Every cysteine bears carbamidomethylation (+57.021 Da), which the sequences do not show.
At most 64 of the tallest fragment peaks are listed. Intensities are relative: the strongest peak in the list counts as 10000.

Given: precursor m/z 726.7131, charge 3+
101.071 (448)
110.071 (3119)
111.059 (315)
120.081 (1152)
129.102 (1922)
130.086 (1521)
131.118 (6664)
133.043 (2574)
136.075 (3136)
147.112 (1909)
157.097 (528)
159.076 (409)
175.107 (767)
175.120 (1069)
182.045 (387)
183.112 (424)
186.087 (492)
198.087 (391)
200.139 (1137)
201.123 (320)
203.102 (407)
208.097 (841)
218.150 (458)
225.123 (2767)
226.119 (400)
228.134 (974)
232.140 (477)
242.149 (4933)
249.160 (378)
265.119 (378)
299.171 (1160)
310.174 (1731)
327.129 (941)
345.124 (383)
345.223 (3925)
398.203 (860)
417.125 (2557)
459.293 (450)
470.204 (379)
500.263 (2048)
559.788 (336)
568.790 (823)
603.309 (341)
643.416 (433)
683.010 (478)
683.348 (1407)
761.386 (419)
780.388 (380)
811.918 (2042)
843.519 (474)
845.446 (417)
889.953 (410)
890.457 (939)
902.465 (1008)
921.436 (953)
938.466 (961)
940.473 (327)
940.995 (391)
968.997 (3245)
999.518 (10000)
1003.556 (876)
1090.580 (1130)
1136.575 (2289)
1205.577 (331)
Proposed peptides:
* LQGTGVTANSLHPGAVNTDLGR (confidence 99%)
Elemental formula: C91H152N30O32
Monoisotopic mass: 2177.1189 Da
Precursor error: -0.7 ppm
Matched intensity: 55%
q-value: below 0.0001
Protein match: Retinol dehydrogenase 13 (TRIADDRAFT_19714, B3RKN6)
Position in protein: 217-238
Precursor neutral mass: 2177.117 Da
Identified fragments: {"101.07": "imm(Q)", "110.07": "imm(H)", "129.10": "internal-GV-CO", "157.10": "internal-GV", "159.08": "internal-GT", "175.12": "y1+", "183.11": "internal-VT-H2O", "186.09": "internal-QG", "201.12": "internal-VT", "225.12": "b2-NH3+", "226.12": "internal-PGA", "228.13": "internal-GAV", "232.14": "y2+", "242.15": "b2+", "299.17": "b3+", "345.22": "y3+", "500.26": "y10++", "559.79": "y11-H2O++", "568.79": "y11++", "761.39": "y15++", "811.92": "y16++", "845.45": "y8+", "889.95": "y18++", "902.47": "y9+", "940.47": "y19++", "969.00": "y20++", "999.52": "y10+", "1136.58": "y11+"}

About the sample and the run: Derived from Trichoplax sp. H2. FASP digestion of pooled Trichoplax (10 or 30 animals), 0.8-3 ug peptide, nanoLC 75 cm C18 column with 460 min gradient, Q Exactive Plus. Conditions of this sample: material: whole animals. Digest: trypsin. Ion dissociation was performed by HCD.